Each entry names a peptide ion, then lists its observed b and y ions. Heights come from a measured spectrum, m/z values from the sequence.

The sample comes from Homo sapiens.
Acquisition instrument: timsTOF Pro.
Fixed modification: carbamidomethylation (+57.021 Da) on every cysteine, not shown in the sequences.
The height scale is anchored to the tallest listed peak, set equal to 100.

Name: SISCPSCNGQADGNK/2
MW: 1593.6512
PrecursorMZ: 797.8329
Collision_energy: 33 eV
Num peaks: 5
261.156 100 y2
545.239 94 b5
689.321 73 y7
963.366 69 b9
1277.489 30 b12

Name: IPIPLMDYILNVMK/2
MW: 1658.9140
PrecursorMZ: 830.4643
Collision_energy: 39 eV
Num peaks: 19
211.144 61 b2
278.153 65 y2
324.228 100 b3
377.222 60 y3
421.281 52 b4
491.265 67 y4
534.365 82 b5
604.349 48 y5
665.405 67 b6
780.432 27 b7
880.496 18 y7
943.496 70 b8
995.523 18 y8
1056.580 37 b9
1126.563 63 y9
1169.664 76 b10
1283.707 58 b11
1336.700 35 y11
1513.816 16 b13

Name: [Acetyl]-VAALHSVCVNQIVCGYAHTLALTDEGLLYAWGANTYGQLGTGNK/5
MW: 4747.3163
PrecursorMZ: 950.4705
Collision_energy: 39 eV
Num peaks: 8
311.171 39 b6^2+
397.245 60 b4
907.447 100 y17^2+
942.958 54 b17^2+
992.500 76 y19^2+
1038.521 27 y10
1152.564 67 y11
1650.809 10 b15

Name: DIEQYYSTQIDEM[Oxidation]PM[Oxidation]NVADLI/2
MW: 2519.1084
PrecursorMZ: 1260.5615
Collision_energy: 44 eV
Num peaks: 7
649.283 100 b5
812.346 91 b6
888.450 57 y8
1035.485 52 y9
1164.527 66 y10
1241.568 75 b10
1279.554 73 y11